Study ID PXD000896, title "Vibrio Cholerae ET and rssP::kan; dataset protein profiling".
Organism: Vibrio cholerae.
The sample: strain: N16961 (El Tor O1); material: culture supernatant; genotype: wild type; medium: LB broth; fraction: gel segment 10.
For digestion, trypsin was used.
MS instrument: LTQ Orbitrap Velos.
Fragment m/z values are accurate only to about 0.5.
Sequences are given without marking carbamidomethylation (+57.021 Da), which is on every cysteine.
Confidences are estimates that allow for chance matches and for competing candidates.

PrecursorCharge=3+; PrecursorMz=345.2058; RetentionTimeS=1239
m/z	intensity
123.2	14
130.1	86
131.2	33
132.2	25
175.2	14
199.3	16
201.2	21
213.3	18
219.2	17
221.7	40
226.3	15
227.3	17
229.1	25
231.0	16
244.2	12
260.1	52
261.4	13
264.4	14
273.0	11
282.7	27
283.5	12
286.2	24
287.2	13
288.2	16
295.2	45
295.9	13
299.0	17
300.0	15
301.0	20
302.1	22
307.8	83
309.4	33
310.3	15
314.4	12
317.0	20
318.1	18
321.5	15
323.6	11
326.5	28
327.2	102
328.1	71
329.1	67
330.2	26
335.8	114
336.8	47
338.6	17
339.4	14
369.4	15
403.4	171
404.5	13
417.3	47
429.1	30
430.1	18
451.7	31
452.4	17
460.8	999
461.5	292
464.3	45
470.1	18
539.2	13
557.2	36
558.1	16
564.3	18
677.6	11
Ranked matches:
1. LDKIFERL [very high]
Modified residues: none
Elemental formula: C48H80N12O13
Intensity explained: 44%
Backbone bonds with an ion: 4 of 7
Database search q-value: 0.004
Organism: Vibrio cholerae
Fragment matches: 460.8 -> y7 2+ | 403.4 -> y6 2+ | 307.8 -> y7 3+ | 417.3 -> y3 | 309.4 -> b5 2+ | 282.7 -> y4 2+ | 229.1 -> b2 | 201.2 -> a2